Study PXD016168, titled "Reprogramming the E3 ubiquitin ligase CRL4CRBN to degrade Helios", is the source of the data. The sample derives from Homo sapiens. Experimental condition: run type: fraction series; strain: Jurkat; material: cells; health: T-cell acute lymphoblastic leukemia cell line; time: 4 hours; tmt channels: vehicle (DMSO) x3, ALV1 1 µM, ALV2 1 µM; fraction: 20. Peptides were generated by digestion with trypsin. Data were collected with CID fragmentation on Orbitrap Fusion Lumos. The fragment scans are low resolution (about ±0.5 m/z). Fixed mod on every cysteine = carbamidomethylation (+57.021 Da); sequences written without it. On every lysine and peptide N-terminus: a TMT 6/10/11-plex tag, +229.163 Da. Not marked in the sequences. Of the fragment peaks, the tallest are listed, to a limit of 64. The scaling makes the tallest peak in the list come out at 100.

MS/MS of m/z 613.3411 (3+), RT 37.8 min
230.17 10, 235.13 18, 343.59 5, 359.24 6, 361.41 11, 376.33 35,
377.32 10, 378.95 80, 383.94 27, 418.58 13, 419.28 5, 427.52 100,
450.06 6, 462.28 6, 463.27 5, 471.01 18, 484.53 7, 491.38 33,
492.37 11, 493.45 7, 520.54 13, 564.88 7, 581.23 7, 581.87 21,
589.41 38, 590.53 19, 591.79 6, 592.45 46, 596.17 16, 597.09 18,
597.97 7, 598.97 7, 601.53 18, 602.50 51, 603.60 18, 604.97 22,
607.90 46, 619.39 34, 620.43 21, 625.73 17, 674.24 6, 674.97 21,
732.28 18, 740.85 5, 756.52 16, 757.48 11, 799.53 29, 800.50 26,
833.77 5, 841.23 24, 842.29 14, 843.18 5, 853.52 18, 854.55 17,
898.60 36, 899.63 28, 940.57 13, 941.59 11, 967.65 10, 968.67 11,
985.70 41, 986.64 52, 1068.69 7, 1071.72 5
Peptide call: ETEPLVSPHQDK (confidence 99%)
Mods: only the fixed ones
Formula: C75[13C]8H134N18[15N]2O26
Calculated monoisotopic mass: 1836.9987 Da
Matched intensity: 46%
Bond coverage: 9 of 11
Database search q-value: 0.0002
Source protein: Histone-lysine N-methyltransferase SETD2 (SETD2, Q9BYW2)
Protein positions: 748-759
Precursor neutral mass: 1837.001 Da
Stretches of unproven order: T2-E3, P4-L5
Peak assignments:
- y5^2+, 427.52
- y4^2+, 378.95
- b7, 985.70
- b3, 589.41
- b6, 898.60
- y1, 376.33
- y3, 619.39
- y2, 491.38
- b5, 799.53
- b3 isotope, 590.53
- y6^2+, 471.01
- y5, 853.52
- y9^2+, 625.73
- y4, 756.52
- y7^2+, 520.54
- y6, 940.57
- y2 isotope, 492.37
- y1 isotope, 377.32
- b7-H2O, 967.65
- b7-H2O^2+, 484.53
- b1, 359.24
- b6^2+, 450.06